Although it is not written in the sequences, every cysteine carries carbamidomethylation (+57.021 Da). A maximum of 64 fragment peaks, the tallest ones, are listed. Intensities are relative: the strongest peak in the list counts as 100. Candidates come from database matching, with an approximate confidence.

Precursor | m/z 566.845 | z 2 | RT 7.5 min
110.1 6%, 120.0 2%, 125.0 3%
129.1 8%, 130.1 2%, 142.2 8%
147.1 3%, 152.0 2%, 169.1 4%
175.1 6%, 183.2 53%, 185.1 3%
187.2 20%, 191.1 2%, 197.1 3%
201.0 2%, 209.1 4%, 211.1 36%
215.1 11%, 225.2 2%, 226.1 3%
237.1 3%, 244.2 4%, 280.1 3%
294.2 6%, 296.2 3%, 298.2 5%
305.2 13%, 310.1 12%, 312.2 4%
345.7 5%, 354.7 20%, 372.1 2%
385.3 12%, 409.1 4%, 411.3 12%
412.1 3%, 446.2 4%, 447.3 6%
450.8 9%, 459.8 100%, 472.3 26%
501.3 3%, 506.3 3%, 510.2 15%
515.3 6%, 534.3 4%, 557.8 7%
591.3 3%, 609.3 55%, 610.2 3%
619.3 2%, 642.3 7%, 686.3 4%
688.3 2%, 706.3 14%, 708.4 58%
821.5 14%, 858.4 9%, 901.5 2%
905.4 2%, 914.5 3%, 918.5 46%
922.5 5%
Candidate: LTPIVHSPLR - near certain, 99%
Chemical formula: C52H89N15O13; Monoisotopic mass: 1131.6764 Da; Matched intensity: 63%; Bonds covered: 8 of 9; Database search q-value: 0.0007; Measured neutral mass: 1131.675 Da; Residues the ladder does not order: P8-L9
Labelled peaks:
110.1 6% imm H, 120.0 2% unassigned, 125.0 3% unassigned
129.1 8% unassigned, 130.1 2% unassigned, 142.2 8% unassigned
147.1 3% unassigned, 152.0 2% unassigned, 169.1 4% unassigned
175.1 6% y1, 183.2 53% unassigned, 185.1 3% unassigned
187.2 20% a2, 191.1 2% unassigned, 197.1 3% b2-18
201.0 2% unassigned, 209.1 4% unassigned, 211.1 36% unassigned
215.1 11% b2, 225.2 2% unassigned, 226.1 3% unassigned
237.1 3% unassigned, 244.2 4% unassigned, 280.1 3% unassigned
294.2 6% b3-18, 296.2 3% unassigned, 298.2 5% unassigned
305.2 13% y5^2+, 310.1 12% unassigned, 312.2 4% b3
345.7 5% unassigned, 354.7 20% y6^2+, 372.1 2% unassigned
385.3 12% y3, 409.1 4% unassigned, 411.3 12% y7^2+
412.1 3% unassigned, 446.2 4% unassigned, 447.3 6% unassigned
450.8 9% y8-18^2+, 459.8 100% y8^2+, 472.3 26% y4
501.3 3% unassigned, 506.3 3% b5-18, 510.2 15% y9^2+
515.3 6% unassigned, 534.3 4% unassigned, 557.8 7% unassigned
591.3 3% y5-18, 609.3 55% y5, 610.2 3% y5 isotope
619.3 2% unassigned, 642.3 7% unassigned, 686.3 4% unassigned
688.3 2% unassigned, 706.3 14% unassigned, 708.4 58% y6
821.5 14% y7, 858.4 9% unassigned, 901.5 2% y8-17
905.4 2% unassigned, 914.5 3% unassigned, 918.5 46% y8
922.5 5% unassigned

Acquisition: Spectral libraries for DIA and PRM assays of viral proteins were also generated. For digestion, trypsin was used. The mass spectrometer was Orbitrap Fusion Lumos. Expect fragment mass errors of up to 0.5 m/z.